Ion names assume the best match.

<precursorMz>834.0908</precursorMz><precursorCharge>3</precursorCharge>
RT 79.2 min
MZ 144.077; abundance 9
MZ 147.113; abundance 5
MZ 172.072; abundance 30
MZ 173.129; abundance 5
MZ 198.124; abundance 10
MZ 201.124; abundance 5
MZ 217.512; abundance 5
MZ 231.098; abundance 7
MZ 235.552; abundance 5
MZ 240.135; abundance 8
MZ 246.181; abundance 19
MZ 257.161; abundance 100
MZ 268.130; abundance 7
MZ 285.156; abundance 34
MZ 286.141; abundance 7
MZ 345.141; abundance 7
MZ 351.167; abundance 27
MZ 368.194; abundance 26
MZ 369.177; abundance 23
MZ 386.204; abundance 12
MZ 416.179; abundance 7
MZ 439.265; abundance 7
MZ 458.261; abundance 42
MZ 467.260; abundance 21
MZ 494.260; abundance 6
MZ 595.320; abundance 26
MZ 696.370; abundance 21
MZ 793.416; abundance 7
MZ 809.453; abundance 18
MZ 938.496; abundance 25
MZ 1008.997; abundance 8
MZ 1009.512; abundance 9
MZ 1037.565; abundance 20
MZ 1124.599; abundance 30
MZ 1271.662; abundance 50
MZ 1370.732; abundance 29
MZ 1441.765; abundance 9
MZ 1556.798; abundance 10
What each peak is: y1 +K at 147.113, y2 +V at 246.181, y4 +PD at 458.261, y5 +H at 595.320, y6 +T at 696.370, y7 +L at 809.453, y8 +E at 938.496, y9 +V at 1037.565, y10 +S at 1124.599, y11 +F at 1271.662, y12 +V at 1370.732, y13 +A at 1441.765, y14 +D at 1556.798, b1 +[Carbamidomethyl]-N at 172.072, b2 +L at 285.156, b3 +T at 386.204, b2-17 at 268.130, b3-18 at 368.194, b3-17 at 369.177, b4-18 at 467.260, a1 at 144.077, a2 at 257.161, internal-TV-28 at 173.129, internal-TV at 201.124, internal-TE at 231.098, internal-DAV at 286.141, internal-TQD at 345.141, internal-TQDA at 416.179
Possible sequences:
1. [Carbamidomethyl]-NLTVTETQDAVFSVELTHPDVK: 90%
Mods: carbamidomethylation on the N-terminus | Chemical formula: C109H174N28O39 | Bonds covered: 16 of 21 | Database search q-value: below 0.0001 | Observed mass: 2499.251 Da

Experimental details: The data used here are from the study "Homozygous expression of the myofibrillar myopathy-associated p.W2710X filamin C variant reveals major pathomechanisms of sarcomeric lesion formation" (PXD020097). The origin of the sample is Mus musculus. Recorded for this sample: material: soleus muscle fiber sarcoplasm, laser-microdissected; extract: tryptic digest. Digestion was done with trypsin. Instrument used: Q Exactive.